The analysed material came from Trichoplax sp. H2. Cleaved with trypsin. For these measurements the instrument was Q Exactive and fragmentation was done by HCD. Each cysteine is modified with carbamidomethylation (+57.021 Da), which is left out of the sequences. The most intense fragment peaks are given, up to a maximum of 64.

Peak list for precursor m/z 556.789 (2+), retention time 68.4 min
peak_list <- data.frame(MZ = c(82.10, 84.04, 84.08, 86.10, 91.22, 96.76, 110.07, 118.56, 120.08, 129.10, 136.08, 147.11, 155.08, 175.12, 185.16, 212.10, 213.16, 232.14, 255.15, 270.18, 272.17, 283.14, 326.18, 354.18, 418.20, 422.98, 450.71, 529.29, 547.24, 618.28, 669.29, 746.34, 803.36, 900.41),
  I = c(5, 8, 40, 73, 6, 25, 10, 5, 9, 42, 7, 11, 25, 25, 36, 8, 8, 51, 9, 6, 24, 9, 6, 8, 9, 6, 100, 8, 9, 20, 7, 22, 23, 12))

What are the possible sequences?
VIPGGAAEADGR
Assignment confidence: confident

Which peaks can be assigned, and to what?
175.12,y1
232.14,y2
418.20,y4
547.24,y5
618.28,y6
746.34,y8
803.36,y9
900.41,y10
450.71,y10(2+)
213.16,b2
185.16,a2
155.08,internal-PG
212.10,internal-PGG
283.14,internal-PGGA
354.18,internal-PGGAA
84.04,imm E-H2O
86.10,imm L/I

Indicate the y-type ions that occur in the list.
y1, y2, y4, y5, y6, y8, y9 and y10.

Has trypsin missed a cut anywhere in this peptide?
No site was missed.